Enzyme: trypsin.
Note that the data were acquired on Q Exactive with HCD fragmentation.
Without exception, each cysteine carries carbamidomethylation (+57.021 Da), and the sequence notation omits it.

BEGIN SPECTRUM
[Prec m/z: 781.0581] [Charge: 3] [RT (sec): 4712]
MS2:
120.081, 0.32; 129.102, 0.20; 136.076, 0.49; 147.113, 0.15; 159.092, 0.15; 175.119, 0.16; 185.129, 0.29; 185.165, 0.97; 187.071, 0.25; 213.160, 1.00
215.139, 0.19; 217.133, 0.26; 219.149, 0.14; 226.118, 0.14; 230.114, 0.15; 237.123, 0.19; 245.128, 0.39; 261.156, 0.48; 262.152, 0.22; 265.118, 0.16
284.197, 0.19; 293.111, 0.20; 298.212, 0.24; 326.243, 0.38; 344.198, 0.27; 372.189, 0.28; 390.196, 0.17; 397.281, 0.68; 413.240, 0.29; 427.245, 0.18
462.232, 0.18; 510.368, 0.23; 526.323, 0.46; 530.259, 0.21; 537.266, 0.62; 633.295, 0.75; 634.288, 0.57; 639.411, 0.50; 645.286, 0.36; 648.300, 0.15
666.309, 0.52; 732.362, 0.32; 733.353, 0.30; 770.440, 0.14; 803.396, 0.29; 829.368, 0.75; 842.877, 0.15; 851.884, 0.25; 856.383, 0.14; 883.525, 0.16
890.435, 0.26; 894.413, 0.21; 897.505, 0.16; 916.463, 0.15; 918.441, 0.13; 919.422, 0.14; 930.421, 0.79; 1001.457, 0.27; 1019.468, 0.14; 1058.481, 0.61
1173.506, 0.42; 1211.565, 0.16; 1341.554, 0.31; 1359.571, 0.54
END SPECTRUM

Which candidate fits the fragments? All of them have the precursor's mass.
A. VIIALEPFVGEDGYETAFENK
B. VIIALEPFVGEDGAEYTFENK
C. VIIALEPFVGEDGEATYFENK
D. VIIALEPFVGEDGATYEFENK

Answer: D

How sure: 99%
Assignments: {"immonium F": 120.081, "y1-H2O+": 129.102, "immonium Y": 136.076, "y1+": 147.113, "internal IA": 185.129, "a2+": 185.165, "internal GE": 187.071, "b2+": 213.160, "internal PF-CO": 217.133, "internal GAT": 230.114, "internal TY-CO": 237.123, "internal PF": 245.128, "y2+": 261.156, "internal TY": 265.118, "internal YE": 293.111, "internal IIA": 298.212, "b3+": 326.243, "internal PFV": 344.198, "y3-H2O+": 372.189, "y3+": 390.196, "b4+": 397.281, "b5+": 510.368, "internal PFVGE": 530.259, "y4+": 537.266, "b6+": 639.411, "internal PFVGED": 645.286, "y5-H2O+": 648.300, "y5+": 666.309, "y6+": 829.368, "y15-H2O++": 842.877, "y15++": 851.884, "b8+": 883.525, "y7+": 930.421, "y8+": 1001.457, "y9+": 1058.481, "y10+": 1173.506, "y12-H2O+": 1341.554, "y12+": 1359.571}